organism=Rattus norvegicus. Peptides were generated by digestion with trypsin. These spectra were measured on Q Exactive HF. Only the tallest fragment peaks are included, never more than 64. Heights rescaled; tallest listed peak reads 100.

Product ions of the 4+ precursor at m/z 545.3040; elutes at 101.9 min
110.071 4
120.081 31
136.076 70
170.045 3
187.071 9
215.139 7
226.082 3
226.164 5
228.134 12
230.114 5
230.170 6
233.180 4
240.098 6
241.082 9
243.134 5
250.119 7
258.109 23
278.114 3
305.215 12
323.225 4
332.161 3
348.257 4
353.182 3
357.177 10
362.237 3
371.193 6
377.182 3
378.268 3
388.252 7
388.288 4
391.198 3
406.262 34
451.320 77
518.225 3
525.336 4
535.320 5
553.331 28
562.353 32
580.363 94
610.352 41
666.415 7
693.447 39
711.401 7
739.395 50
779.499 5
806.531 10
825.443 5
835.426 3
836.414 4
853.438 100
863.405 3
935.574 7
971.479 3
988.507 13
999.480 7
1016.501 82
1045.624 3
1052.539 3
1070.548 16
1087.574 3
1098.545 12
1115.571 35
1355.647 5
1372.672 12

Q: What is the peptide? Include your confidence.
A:
* [+304.2071]-TFGENYVQELLEK[+304.2071] (confidence 0.99)

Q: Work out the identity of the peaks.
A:
ion	m/z
b_5	853.44
y_2	580.36
b_6	1016.50
y_1	451.32
Imm-Y	136.08
b_4	739.40
b_3	610.35
y_3	693.45
b_7	1115.57
b_1	406.26
y_2-H2O	562.35
Imm-F	120.08
b_2	553.33
internal-QE	258.11
a_6	988.51
b_7-NH3	1098.55
whole tag	305.22
internal-VQ	228.13
b_9	1372.67
y_4	806.53
internal-VQE	357.18
internal-GE	187.07
y_9-H2O²⁺	711.40
b_6-NH3	999.48
internal-NY-CO	250.12
y_5	935.57
internal-EL-CO	215.14
internal-QEL	371.19
internal-QE-H2O	240.10
internal-QE-CO	230.11
b_9-NH3	1355.65
y_1²⁺	226.16
b_2-H2O	535.32
internal-EL	243.13
a_5	825.44
a_2	525.34
b_5-NH3	836.41
internal-NY	278.11
internal-NYV	377.18
y_6-H2O	1045.62
internal-QEL-H2O	353.18
a_1	378.27
b_5-H2O	835.43
a_7	1087.57
internal-YVQ	391.20

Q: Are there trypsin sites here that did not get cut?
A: Zero missed sites.